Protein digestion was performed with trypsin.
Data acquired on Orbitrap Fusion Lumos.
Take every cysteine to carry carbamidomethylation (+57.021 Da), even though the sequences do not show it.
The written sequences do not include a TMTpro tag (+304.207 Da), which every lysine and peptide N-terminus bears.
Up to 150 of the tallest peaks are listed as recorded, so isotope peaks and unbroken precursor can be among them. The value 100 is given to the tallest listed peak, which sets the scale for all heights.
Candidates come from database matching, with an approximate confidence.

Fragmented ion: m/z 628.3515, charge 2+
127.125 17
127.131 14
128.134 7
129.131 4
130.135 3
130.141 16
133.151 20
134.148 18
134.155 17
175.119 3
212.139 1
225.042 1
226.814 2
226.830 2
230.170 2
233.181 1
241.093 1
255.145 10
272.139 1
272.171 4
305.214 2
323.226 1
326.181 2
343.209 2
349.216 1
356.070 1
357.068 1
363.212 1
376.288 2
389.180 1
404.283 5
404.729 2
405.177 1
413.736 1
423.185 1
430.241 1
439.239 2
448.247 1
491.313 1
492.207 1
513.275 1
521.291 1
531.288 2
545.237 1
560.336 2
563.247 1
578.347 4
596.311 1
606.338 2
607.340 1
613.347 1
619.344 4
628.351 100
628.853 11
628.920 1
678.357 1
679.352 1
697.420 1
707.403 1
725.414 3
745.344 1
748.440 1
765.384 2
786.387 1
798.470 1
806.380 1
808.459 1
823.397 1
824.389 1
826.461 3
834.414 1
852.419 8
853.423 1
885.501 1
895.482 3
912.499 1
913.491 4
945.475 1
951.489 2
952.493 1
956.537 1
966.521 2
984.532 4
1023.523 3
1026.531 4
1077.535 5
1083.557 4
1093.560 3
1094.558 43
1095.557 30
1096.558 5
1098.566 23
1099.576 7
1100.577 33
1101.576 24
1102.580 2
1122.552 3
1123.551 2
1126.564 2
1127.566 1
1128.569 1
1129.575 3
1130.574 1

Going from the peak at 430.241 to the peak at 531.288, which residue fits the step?
The observed gap, 101.047, agrees with the residue mass of threonine (T), 101.048.

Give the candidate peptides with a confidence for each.
VSSFTSAPR
Match confidence: 99%
Not ruled out: none in contention

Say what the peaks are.
reporter (127.125), reporter (127.131), reporter (128.134), reporter (129.131), reporter (130.135), reporter (130.141), reporter (133.151), reporter (134.148), reporter (134.155), y1 (175.119), y2-NH3 (255.145), y2 (272.171), cleaved tag (305.214), y3-NH3 (326.181), y3 (343.209), a1 (376.288), b1 (404.283), internal SSFT (423.185), y4 (430.241), b2 (491.313), y5-H2O (513.275), y5 (531.288), b3-H2O (560.336), b3 (578.347), precursor-H2O 2+ (619.344), precursor 2+ (628.351), precursor 2+ M+1 (628.853), y6 (678.357), a4 (697.420), b4-H2O (707.403), b4 (725.414), y7 (765.384), a5 (798.470), b5 (826.461), y8-H2O (834.414), y8 (852.419), y8 M+1 (853.423), a6 (885.501), b6-H2O (895.482), b6 (913.491), a7 (956.537), b7-H2O (966.521), b7 (984.532)

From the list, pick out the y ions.
y1, y2, y3, y4, y5, y6, y7 and y8.

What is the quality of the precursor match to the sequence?
The calculated m/z is 628.3519, so the error is -0.7 ppm.